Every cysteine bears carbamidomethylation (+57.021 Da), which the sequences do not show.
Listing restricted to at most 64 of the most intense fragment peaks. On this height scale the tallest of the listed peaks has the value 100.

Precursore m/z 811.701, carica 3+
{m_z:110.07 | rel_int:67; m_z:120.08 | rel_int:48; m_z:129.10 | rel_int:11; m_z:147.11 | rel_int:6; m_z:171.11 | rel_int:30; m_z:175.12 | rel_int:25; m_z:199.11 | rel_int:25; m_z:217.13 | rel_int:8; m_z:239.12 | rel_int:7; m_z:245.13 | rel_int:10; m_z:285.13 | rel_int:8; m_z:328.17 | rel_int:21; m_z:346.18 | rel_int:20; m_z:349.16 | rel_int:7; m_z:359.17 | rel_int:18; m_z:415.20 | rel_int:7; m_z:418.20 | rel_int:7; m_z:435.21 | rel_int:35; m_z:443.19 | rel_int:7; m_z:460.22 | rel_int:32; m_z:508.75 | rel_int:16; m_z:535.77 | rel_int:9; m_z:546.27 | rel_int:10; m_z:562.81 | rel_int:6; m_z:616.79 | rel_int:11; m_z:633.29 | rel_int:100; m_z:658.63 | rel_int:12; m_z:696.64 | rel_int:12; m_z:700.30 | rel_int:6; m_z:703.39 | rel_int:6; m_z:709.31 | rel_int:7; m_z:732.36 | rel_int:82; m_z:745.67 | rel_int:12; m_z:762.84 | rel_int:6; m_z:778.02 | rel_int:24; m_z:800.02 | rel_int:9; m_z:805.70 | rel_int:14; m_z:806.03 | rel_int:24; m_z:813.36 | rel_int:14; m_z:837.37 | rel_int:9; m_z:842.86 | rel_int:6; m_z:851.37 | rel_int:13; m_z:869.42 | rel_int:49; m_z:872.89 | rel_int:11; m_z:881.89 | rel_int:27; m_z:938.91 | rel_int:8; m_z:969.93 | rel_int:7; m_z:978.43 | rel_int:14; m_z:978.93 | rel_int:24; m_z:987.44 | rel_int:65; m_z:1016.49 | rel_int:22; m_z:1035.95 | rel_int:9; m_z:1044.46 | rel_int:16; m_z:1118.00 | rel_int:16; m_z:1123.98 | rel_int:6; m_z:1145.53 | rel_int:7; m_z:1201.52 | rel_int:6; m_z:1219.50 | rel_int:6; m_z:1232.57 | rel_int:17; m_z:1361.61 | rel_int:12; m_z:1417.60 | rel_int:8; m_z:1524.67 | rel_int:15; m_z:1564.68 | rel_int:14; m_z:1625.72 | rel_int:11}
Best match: TPFNPNHTYESEFHVSQNER (very high, 99%)
Calculated monoisotopic mass: 2432.0782 Da
Intensity explained: 92%
Backbone bonds with an ion: 18 of 19
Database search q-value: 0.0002
Precursor neutral mass: 2432.081 Da
Residues the ladder does not order: N18-E19
Assigned peaks: 110.07: imm. H; 120.08: imm. F; 171.11: a2; 175.12: y1; 199.11: b2; 217.13: internal PF-CO; 239.12: internal HT; 245.13: internal PF; 285.13: internal FH; 328.17: b3-H2O; 346.18: b3; 349.16: internal PNH; 359.17: internal PFN; 418.20: y3; 435.21: y7 2+; 443.19: b4-NH3; 460.22: b4; 508.75: y8 2+; 546.27: y4; 616.79: y10 2+; 633.29: y5; 696.64: y17 3+; 700.30: b12-H2O 2+; 709.31: b12 2+; 732.36: y6; 745.67: y18 3+; 762.84: y12 2+; 778.02: y19 3+; 805.70: prec-H2O 3+; 806.03: prec-NH3 3+; 813.36: y13 2+; 842.86: b14-NH3 2+; 851.37: b14 2+; 869.42: y7; 872.89: y14-H2O 2+; 881.89: y14 2+; 938.91: y15 2+; 978.43: y16-H2O 2+; 978.93: y16-NH3 2+; 987.44: y16 2+; 1016.49: y8; 1035.95: y17-NH3 2+; 1044.46: y17 2+; 1118.00: y18 2+; 1145.53: y9; 1201.52: b10; 1232.57: y10; 1361.61: y11; 1417.60: b12; 1524.67: y12; 1564.68: b13; 1625.72: y13

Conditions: Peptides were generated by digestion with trypsin. The instrument was Q Exactive HF-X.